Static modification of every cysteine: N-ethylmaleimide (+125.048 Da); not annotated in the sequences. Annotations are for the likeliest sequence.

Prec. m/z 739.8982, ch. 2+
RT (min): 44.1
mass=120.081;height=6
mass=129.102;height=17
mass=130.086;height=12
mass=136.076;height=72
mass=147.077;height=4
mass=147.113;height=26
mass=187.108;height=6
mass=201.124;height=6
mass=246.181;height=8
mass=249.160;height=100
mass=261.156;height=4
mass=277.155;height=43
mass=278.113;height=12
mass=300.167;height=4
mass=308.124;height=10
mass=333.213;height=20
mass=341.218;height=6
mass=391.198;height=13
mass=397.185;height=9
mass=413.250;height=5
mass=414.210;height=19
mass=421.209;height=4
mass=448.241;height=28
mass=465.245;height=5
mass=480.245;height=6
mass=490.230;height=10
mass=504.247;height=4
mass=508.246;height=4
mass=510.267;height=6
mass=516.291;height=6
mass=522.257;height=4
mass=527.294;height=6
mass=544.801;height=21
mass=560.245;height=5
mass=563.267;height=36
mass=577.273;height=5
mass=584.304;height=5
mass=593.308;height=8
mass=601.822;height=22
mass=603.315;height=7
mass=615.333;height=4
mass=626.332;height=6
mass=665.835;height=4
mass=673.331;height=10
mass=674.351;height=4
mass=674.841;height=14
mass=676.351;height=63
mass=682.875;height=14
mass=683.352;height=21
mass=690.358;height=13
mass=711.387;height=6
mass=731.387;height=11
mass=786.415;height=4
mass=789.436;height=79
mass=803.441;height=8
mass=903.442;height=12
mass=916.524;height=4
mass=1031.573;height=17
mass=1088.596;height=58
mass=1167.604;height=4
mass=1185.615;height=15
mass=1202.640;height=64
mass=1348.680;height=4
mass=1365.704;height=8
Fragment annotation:
| m/z | ion |
|---|---|
| 129.102 | y1-H2O |
| 130.086 | y1-NH3 |
| 136.076 | immonium Y |
| 147.113 | y1 |
| 187.108 | int. SV |
| 246.181 | y2 |
| 249.160 | a2 |
| 277.155 | b2 |
| 278.113 | int. YN |
| 300.167 | int. GK[+114.0429] |
| 333.213 | y3 |
| 391.198 | b3 |
| 413.250 | int. GK[+114.0429]I |
| 414.210 | int. NGK[+114.0429] |
| 448.241 | y4 |
| 516.291 | y8++ |
| 527.294 | int. NGK[+114.0429]I |
| 544.801 | y9++ |
| 563.267 | y5 |
| 577.273 | int. YNGK[+114.0429] |
| 593.308 | y10-NH3++ |
| 601.822 | y10++ |
| 673.331 | b5-NH3 |
| 674.351 | y11-H2O++ |
| 674.841 | y11-NH3++ |
| 676.351 | y6 |
| 683.352 | y11++ |
| 690.358 | b5 |
| 731.387 | p-NH3++ |
| 786.415 | b6-NH3 |
| 789.436 | y7 |
| 803.441 | b6 |
| 916.524 | b7 |
| 1031.573 | y8 |
| 1088.596 | y9 |
| 1185.615 | y10-NH3 |
| 1202.640 | y10 |
| 1348.680 | y11-NH3 |
| 1365.704 | y11 |
Peptide: IYNGK[+114.0429]ILDDSVK
Certainty: 0.99
Modifications: a diglycine remnant of ubiquitin on K5 | Calculated monoisotopic mass: 1477.7777 Da | Explained intensity: 85% | From protein: UV excision repair protein RAD23 (rad-23, Q23451) | Residues: 48-59 | Taxon: Caenorhabditis elegans | Neutral mass: 1477.782 Da | Cleavage: one end was not made by the enzyme

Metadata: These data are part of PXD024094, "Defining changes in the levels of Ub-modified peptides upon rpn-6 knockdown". Sample: Caenorhabditis elegans. Sample details: material: whole worms; genotype: wild type; time: day 5 of adulthood; extract: diGly (K-ε-GG) peptide enrichment; treatment: rpn-6 RNAi. The protein sample was treated with trypsin for digestion. The measurements used Q Exactive HF as the mass spectrometer and HCD for fragmentation.